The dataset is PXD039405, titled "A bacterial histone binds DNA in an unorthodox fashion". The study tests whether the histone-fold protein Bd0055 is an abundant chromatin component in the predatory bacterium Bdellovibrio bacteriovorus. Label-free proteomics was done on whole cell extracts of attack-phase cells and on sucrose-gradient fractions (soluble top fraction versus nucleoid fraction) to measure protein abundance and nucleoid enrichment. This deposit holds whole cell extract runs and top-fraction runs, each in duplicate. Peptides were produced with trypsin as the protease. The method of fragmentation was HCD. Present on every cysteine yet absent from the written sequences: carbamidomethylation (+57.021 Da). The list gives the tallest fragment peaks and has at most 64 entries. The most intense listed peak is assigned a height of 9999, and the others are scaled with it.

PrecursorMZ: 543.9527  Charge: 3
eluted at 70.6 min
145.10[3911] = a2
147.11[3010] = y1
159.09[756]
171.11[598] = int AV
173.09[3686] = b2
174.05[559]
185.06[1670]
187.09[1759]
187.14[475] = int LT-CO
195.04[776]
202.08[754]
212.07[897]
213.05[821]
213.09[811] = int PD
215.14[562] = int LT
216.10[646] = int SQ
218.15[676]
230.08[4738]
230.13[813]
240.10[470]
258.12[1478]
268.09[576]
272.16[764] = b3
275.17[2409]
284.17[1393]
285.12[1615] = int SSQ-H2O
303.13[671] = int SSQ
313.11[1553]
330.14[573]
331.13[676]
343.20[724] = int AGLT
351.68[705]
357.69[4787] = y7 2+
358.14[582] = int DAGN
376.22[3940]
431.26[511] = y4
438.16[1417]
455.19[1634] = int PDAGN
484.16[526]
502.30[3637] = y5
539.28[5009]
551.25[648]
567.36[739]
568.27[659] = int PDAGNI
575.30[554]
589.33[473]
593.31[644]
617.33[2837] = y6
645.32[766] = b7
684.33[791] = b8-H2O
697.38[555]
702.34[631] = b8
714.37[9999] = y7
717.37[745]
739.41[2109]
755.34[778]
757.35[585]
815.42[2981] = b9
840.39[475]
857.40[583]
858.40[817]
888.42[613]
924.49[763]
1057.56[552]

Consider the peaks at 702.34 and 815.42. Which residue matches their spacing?
The spacing of 113.08 matches leucine or isoleucine (L/I), whose residue mass is 113.08.

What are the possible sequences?
TAVSSQAGLTPDAGNIK
Estimated confidence: 99%

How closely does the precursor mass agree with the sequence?
By calculation the m/z is 543.9529, which means an error of -0.4 ppm.

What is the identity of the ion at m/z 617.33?
The signal at m/z 617.33 is annotated y6: the last 6 residues (DAGNIK), charge 1+.